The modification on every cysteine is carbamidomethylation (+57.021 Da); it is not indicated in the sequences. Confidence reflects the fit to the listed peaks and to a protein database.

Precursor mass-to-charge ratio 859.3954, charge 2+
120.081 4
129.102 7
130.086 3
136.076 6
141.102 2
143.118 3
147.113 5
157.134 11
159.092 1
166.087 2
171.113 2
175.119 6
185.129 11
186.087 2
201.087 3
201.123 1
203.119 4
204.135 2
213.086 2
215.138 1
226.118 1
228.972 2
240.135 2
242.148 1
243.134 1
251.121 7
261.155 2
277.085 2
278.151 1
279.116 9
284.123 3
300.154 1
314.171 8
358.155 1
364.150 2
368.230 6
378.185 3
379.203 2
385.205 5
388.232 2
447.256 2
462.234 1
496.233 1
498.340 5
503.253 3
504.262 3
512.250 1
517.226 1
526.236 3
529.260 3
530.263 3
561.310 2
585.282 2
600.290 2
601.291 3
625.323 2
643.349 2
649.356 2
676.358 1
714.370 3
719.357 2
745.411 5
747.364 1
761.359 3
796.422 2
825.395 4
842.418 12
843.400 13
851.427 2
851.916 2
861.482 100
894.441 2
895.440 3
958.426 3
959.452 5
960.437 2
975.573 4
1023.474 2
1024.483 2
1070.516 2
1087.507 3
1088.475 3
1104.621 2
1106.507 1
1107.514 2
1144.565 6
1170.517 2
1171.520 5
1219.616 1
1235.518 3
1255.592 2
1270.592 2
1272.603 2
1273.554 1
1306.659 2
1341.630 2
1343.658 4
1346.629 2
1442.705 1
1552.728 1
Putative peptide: ALEAVM[Oxidation]EGFEVM[Oxidation]TMK
Probability correct: 90%
Could also be: -
PTMs: oxidation on M6 and oxidation on M12 | Elemental formula: C73H120N16O25S3 | Calculated mass: 1716.7773 Da | Mass error: -0.6 ppm
Peak identities:
  120.081 F immonium
  129.102 y1-H2O
  130.086 y1-NH3
  147.113 y1
  157.134 a2
  185.129 b2
  278.151 y2
  314.171 b3
  379.203 y3
  385.205 b4
  462.234 y4-CH4SO
  526.236 y4
  561.310 y5-CH4SO
  894.441 y8-CH4SO
  958.426 y8
  1023.474 y9-CH4SO
  1024.483 y9-CH4SO isotope
  1170.517 y10-CH4SO

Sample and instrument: Sample conditions: organism: Metallosphaera javensis; material: whole cells; treatment: none (host monoculture). The protease here was trypsin. Spectra were acquired by HCD fragmentation; the instrument was Orbitrap Exploris 480.